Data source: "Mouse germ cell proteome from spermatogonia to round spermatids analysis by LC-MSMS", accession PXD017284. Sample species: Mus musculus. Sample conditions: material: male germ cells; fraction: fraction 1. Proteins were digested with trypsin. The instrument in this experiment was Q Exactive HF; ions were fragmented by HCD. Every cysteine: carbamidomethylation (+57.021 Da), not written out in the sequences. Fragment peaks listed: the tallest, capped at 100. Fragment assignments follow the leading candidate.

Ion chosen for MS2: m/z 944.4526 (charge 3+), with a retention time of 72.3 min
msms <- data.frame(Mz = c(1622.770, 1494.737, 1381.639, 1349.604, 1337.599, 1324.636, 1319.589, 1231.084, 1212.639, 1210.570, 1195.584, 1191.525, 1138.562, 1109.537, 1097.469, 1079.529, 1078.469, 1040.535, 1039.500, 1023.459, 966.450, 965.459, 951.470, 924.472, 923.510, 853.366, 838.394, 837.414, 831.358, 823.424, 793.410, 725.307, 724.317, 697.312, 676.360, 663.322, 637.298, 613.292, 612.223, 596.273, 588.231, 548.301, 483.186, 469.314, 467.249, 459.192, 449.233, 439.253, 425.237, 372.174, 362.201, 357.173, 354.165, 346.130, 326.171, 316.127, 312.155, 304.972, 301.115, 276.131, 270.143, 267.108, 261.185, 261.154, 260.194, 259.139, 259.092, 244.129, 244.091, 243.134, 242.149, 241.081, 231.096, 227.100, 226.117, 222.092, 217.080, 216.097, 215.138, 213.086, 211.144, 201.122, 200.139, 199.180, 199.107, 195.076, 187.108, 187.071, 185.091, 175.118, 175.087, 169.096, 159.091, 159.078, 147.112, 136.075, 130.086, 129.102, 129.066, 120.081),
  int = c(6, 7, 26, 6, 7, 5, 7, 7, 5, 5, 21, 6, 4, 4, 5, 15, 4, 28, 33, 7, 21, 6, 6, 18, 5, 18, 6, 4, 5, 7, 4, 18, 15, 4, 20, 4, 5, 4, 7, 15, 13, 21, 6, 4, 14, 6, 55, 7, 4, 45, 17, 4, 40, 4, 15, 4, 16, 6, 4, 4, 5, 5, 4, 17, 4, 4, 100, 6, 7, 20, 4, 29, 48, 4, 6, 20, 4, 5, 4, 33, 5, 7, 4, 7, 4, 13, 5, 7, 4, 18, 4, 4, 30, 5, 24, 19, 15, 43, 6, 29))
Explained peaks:
y1+ +K: 147.112
y2+ +N: 261.154
y3+ +T: 362.201
y4+ +S: 449.233
y5+ +V: 548.301
y6+ +Q: 676.360
y7+ +F: 823.424
y8+ +T: 924.472
y9+ +D: 1039.500
y10+ +V: 1138.562
y11+ +G: 1195.584
y12+ +E: 1324.636
y13+ +G: 1381.639
y14+ +L: 1494.737
y15+ +Q: 1622.770
y20++: 1109.537
b2+ +EE: 259.092
b3+ +L: 372.174
b11+: 1337.599
y1-H2O+: 129.102
y1-NH3+: 130.086
y2-NH3+: 244.129
b2-H2O+: 241.081
b3-H2O+: 354.165
b4-H2O+: 467.249
b9-H2O+: 1078.469
b10-H2O++: 596.273
b11-H2O+: 1319.589
b15-H2O++: 838.394
a2+: 231.096
internal VS-H2O: 169.096
internal GE: 187.071
internal VS: 187.108
internal EL-CO: 215.138
internal TN: 216.097
internal ES: 217.080
internal LQ: 242.149
internal EL: 243.134
internal GEG: 244.091
internal EH: 267.108
internal FQ: 276.131
internal LGEG: 357.173
immonium F: 120.081
Possible peptides: {"EELLESEEHLQLGEGVDTFQVSTNK": "99%"}
Theoretical neutral mass: 2830.3509 Da
Matched intensity: 60%
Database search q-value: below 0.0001
Protein: Proliferation marker protein Ki-67 (Mki67, E9PVX6)
Species: Mus musculus
Neutral mass: 2830.336 Da
Stretches of unproven order: L4-E5, S6-L10